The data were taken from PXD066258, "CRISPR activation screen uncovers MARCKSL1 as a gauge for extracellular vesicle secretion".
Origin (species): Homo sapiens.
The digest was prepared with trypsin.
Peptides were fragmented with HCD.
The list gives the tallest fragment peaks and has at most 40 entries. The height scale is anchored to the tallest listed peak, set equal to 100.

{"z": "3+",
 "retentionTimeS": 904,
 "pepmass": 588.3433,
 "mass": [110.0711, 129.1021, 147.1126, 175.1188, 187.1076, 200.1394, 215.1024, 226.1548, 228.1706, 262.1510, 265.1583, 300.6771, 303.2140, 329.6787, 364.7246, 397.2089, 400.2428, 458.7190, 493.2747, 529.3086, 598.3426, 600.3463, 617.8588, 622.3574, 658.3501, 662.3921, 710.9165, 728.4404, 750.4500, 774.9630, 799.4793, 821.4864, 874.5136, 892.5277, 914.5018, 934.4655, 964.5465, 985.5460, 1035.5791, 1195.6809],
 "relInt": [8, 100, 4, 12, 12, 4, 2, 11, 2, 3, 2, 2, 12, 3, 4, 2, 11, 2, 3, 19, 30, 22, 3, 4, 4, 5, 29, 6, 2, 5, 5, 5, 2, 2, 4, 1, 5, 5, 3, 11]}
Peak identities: [(175.12, "y1"), (187.11, "a2"), (200.14, "int(AK)"), (215.10, "b2"), (226.15, "int(KP)"), (228.17, "int(VK)"), (265.16, "y4^2+"), (300.68, "y5^2+"), (303.21, "y2"), (364.72, "y6^2+"), (397.21, "int(PIAD)"), (400.24, "y7^2+"), (493.27, "y9^2+"), (529.31, "y4"), (598.34, "y11^2+"), (600.35, "y5"), (617.86, "b12^2+"), (622.36, "int(PKPIAD)"), (662.39, "y12^2+"), (710.92, "y13^2+"), (728.44, "y6"), (774.96, "y14^2+"), (799.48, "y7"), (914.50, "y8"), (964.55, "b9"), (985.55, "y9"), (1035.58, "b10"), (1195.68, "y11")]
Best hit: DVKPKPIADAKAPEKR
ID confidence: 0.99
Molecular formula: C78H135N23O23
Precursor error: -1.2 ppm
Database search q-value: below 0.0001
Organism: Homo sapiens
Residues the ladder does not order: D1-V2, P6-I7, P13-E14